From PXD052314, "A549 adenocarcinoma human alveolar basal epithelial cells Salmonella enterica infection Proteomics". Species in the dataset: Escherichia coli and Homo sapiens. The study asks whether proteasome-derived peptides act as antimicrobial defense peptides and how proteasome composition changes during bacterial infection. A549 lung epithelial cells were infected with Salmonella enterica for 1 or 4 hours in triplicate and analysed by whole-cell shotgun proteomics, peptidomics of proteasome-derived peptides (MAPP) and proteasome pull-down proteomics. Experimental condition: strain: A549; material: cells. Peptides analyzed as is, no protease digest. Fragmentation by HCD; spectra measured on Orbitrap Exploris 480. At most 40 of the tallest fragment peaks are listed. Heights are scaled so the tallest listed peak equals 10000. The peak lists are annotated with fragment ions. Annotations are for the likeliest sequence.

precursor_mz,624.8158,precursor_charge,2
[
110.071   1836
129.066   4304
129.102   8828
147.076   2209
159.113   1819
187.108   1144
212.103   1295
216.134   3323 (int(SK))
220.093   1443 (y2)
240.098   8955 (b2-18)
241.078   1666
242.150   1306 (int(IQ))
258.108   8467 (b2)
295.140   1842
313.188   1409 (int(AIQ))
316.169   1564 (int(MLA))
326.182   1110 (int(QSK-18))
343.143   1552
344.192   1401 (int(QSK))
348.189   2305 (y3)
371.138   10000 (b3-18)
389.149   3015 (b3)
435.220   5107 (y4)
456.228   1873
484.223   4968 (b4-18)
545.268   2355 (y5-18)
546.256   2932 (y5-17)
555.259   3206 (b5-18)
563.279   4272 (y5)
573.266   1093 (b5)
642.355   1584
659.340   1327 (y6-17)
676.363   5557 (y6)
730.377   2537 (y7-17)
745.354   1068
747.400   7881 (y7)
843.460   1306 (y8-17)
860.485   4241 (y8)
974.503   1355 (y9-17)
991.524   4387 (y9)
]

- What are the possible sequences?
  EQMLAIQSKNS
P(correct): 99%
Could also be: nothing close

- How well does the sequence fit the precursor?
  The m/z calculates to 624.8163, so the error is -0.8 ppm.

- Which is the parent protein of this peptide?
  Tubulin beta-3 chain (TUBB3, Q13509, Homo sapiens), residues 328 to 338 (not unique: other genes encoding it, 1).

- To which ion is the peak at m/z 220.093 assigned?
  m/z 220.093 is labelled y2, which refers to the last 2 residues (NS), charge 1+.